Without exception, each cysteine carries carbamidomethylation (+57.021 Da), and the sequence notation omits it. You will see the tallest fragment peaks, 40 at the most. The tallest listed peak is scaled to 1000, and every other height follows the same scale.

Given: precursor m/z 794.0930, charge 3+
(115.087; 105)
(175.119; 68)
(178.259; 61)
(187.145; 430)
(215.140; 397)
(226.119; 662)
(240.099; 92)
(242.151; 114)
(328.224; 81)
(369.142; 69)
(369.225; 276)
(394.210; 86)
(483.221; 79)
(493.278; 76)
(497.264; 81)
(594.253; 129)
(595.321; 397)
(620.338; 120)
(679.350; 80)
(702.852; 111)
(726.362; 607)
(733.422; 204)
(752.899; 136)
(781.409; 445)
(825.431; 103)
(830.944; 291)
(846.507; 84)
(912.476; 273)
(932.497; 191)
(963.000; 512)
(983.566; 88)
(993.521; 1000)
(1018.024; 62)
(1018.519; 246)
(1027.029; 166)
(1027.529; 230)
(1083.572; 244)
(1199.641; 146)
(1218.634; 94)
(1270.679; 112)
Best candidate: TLLQTYVGPHASEHILSGVTTR [very high, 99%]
Monoisotopic mass: 2379.2547 Da | Explained intensity: 63% | Backbone bonds with an ion: 14 of 21 | Observed mass: 2379.257 Da
Annotation:
mz,ion
175.119,y(1)
187.145,a(2)
215.140,b(2)
242.151,int. LQ
328.224,b(3)
493.278,int. EHIL
620.338,y(6)
733.422,y(7)
752.899,y(14)^2
781.409,y(15)^2
830.944,y(16)^2
846.507,y(8)
912.476,y(17)^2
963.000,y(18)^2
983.566,y(9)
993.521,b(19)-18^2
1018.024,y(19)-18^2
1018.519,y(19)-17^2
1027.029,y(19)^2
1027.529,y(19)^2 M+1
1083.572,y(20)^2
1199.641,y(11)
1270.679,y(12)

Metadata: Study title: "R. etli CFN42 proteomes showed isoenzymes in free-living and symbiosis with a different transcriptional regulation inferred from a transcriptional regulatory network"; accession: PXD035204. The biological source of the sample is Rhizobium etli CFN 42. Proteins were subjected to digestion with trypsin. Data were collected with HCD fragmentation on LTQ.